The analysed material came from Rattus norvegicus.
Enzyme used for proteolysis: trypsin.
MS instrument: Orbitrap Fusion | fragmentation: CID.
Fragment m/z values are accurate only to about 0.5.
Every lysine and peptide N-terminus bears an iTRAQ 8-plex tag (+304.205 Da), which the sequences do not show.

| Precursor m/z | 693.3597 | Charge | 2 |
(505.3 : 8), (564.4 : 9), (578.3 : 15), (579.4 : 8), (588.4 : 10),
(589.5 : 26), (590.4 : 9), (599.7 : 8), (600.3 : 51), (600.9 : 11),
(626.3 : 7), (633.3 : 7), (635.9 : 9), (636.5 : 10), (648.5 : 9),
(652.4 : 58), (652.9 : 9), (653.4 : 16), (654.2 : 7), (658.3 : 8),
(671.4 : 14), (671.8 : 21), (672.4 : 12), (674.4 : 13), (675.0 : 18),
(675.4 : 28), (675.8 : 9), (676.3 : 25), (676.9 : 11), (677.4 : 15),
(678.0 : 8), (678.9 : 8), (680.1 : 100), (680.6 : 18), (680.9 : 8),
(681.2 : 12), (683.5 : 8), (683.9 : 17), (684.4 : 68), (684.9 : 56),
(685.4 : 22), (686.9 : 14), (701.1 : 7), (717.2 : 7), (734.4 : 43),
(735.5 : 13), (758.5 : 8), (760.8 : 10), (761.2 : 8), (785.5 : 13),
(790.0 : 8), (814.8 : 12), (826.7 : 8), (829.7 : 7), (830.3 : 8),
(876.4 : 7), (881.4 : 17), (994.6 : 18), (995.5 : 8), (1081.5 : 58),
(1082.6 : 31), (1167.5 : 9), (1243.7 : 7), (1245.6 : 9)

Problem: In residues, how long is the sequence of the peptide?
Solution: 9 amino acid residues.

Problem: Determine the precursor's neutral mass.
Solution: 1384.705 Da [(m/z − 1.00728) × 2].

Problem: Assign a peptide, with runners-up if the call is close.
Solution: SLNDFTTQR
ID confidence: strong, 90%
Runners-up: n/a

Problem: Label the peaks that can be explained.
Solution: 505.3 = y4 or b2 | 652.4 = y5 | 684.4 = parent-H2O^2 | 734.4 = b4 | 735.5 = b4+i | 881.4 = y7 | 994.6 = y8 | 995.5 = y8+i

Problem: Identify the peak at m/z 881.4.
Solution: Identity of m/z 881.4: y7 - the last 7 residues (NDFTTQR), charge 1+.

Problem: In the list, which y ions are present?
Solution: y5, y7 and y8.